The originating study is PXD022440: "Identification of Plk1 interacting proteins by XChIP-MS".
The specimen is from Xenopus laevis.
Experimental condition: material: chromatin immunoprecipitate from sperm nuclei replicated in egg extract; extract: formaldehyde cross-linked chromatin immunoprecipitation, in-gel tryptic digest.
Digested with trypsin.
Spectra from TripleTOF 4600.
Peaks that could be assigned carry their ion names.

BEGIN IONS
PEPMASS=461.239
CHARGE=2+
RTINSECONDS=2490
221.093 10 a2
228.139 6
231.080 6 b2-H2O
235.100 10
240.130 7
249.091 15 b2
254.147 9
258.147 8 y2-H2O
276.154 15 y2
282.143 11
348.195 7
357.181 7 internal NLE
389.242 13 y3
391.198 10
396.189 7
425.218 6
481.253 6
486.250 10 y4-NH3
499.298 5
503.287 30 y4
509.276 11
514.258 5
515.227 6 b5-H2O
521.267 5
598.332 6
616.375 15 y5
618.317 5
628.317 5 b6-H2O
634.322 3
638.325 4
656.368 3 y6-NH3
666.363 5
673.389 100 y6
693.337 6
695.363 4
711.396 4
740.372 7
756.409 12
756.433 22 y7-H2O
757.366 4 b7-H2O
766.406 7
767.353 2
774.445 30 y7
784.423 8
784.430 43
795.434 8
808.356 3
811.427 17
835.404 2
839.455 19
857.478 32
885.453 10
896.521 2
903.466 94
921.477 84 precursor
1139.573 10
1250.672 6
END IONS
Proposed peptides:
#1 M(ox)TGLNLEK	near certain
Intensity explained: 48% | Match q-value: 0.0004 | Measured neutral mass: 920.463 Da